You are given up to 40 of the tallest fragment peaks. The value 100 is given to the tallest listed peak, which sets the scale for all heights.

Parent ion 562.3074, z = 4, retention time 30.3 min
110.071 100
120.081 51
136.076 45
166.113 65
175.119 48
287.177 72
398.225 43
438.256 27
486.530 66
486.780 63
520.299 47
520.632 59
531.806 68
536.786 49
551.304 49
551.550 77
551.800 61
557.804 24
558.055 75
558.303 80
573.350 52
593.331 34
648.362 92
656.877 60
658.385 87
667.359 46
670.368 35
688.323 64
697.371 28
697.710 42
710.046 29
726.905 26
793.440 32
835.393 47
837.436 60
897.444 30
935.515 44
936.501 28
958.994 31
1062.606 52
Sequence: TSDRIDFVGGIRGLGELERR (90%)
Modifications: none
Share of listed intensity explained: 50%
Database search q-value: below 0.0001
Protein: DUF1015 domain-containing protein (Amuc_0704, B2UQ06)
Protein positions: 347-366
Measured neutral mass: 2245.200 Da
Peak annotations: imm F 120.081, y2^2+ 166.113, y1 175.119, y4^2+ 287.177, y12^3+ 438.256, y17^4+ 486.530, y17^4+ iso1 486.780, y14^3+ 520.299, y14^3+ iso1 520.632, parent-H2O^4+ 557.804, parent-NH3^4+ 558.055, parent-NH3^4+ iso1 558.303, y4 573.350, y17^3+ 648.362, y12^2+ 656.877, b6 688.323, b7 835.393, b16^2+ 837.436

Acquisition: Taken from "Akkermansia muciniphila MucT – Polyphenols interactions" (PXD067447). Species: Akkermansia muciniphila ATCC BAA-835. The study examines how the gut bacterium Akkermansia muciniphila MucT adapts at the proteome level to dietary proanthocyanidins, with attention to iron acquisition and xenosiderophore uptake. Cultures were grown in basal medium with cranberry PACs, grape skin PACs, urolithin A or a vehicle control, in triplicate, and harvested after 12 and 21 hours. Recorded for this sample: strain: MucT (ATCC BAA-835); material: cells; medium: basal medium; treatment: vehicle control; time: 12 h. Protein cleavage by trypsin. Mass spectrometer: Orbitrap Exploris 480. Fragmentation method: HCD.